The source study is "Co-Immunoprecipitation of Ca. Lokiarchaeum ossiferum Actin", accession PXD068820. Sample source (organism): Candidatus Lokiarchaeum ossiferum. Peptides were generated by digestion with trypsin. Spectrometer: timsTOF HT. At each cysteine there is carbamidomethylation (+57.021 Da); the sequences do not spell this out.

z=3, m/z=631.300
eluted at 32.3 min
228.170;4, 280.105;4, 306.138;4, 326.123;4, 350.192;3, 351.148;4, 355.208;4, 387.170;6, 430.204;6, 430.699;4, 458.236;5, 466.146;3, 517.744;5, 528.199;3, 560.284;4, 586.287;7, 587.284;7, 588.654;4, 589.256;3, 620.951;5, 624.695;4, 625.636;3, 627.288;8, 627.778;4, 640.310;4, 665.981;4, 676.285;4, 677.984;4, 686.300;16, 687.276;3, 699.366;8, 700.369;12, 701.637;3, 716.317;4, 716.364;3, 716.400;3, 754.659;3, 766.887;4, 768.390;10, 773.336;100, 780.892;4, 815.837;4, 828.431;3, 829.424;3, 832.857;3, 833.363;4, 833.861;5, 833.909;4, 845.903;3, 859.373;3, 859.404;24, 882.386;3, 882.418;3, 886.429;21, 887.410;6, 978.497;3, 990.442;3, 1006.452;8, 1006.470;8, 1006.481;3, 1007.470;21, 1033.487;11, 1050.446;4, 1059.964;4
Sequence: KVAGDDLCFISGCNHAK (prob. 99%)
PTMs: only the fixed ones
Monoisotopic mass: 1890.8717 Da
Explained intensity: 53%
Source protein: Thermosome subunit alpha (NEF87_004053, A0ABY6HW68)
Location: 351-367
Measured neutral mass: 1890.878 Da
Ions assigned: b2 at 228.170 | b7++ at 350.192 | y3 at 355.208 | y7++ at 387.170 | b8++ at 430.204 | b10++ at 560.284 | b6 at 586.287 | y6 at 686.300 | b7 at 699.366 | y7 at 773.336 | y15++ at 832.857 | y15++ isotope at 833.363 | y15++ 2nd isotope at 833.861 | b8 at 859.404 | y16++ at 882.386 | y8 at 886.429 | b9 at 1006.470 | y9 at 1033.487